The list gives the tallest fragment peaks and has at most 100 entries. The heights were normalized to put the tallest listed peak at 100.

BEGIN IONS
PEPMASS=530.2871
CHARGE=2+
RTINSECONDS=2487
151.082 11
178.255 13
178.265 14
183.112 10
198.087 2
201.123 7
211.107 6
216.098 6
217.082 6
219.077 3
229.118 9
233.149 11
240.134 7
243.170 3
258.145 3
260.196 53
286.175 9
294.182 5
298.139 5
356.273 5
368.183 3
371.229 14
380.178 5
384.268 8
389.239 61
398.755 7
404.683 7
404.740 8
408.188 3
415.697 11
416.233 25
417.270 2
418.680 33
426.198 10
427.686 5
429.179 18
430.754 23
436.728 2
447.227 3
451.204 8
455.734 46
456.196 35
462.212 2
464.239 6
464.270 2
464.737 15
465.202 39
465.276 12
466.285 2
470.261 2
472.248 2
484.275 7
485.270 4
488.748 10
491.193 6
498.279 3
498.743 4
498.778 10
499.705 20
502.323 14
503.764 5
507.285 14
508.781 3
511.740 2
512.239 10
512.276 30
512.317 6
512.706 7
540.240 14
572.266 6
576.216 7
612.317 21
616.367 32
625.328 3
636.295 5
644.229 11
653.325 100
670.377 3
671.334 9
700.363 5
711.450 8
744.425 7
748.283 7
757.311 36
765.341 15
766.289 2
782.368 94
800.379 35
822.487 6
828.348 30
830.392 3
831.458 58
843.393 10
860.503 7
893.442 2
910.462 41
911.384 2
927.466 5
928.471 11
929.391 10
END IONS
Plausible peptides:
- EVSQNIEKL (prob. 99%)
Formula: C45H78N12O17 | Monoisotopic mass: 1058.5608 Da | Backbone bonds with an ion: 7 of 8 | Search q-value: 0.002 | Protein's organism: Homo sapiens
Identified fragments: {"198.087": "int SQ-H2O", "201.123": "a2", "211.107": "b2-H2O", "216.098": "int SQ", "229.118": "b2", "240.134": "int EK-H2O", "243.170": "y2-NH3", "258.145": "int EK", "260.196": "y2", "298.139": "b3-H2O", "371.229": "y3-H2O", "389.239": "y3", "416.233": "y7(2+)", "426.198": "b4-H2O", "455.734": "b8-H2O(2+)", "464.737": "b8(2+)", "485.270": "int NIEK", "502.323": "y4", "540.240": "b5-H2O", "616.367": "y5", "653.325": "b6-H2O", "671.334": "b6", "744.425": "y6", "782.368": "b7-H2O", "800.379": "b7", "831.458": "y7", "910.462": "b8-H2O", "928.471": "b8"}

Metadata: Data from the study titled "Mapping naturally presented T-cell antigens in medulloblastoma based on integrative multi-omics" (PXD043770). Sample organism: Homo sapiens. The sample: material: brain tumor tissue; clinical group: medulloblastoma; extract: HLA class I immunoprecipitation (W6/32). Enzyme: none (no digestion step). Tandem mass spectra were obtained on Orbitrap Fusion Lumos by means of CID fragmentation.